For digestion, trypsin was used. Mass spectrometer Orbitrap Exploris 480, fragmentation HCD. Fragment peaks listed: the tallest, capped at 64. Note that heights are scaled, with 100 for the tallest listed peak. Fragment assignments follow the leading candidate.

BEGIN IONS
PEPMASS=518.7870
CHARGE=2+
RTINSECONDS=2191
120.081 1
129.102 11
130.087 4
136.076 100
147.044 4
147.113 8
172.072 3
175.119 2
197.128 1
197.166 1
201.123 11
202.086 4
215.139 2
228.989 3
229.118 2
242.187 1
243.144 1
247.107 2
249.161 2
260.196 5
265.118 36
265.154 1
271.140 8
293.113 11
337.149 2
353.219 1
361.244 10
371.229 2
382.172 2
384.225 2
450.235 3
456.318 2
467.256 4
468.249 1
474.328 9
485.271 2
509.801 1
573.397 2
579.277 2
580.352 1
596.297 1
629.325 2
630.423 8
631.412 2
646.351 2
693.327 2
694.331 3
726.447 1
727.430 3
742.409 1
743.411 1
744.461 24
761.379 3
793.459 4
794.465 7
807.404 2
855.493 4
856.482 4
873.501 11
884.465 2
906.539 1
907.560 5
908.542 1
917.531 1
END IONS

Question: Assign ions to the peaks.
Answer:
ion	m/z
y1 +K	147.11
y2 +L	260.20
y3 +T	361.24
y4 +L	474.33
y5 +V	573.40
y6 +G	630.42
y7 +N	744.46
y8 +E	873.50
b2 +YE	293.11
y1-H2O	129.10
y1-NH3	130.09
y2-H2O	242.19
y4-H2O	456.32
y7-H2O	726.45
y7-NH3	727.43
y8-H2O	855.49
y8-NH3	856.48
a2	265.12
int NG	172.07
int LT-H2O	197.13
int LT	215.14
int NGV	271.14
int GVLT	371.23
int NGVL	384.23
Y immonium	136.08

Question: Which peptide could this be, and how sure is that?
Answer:
1. YENGVLTLK 99%

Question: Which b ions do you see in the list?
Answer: b2.

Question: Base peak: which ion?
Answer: The annotation at m/z 136.076 is Y immonium, which stands for the immonium ion of tyrosine.

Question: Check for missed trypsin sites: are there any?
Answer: No, none.

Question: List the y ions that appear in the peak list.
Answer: y1, y2, y3, y4, y5, y6, y7 and y8.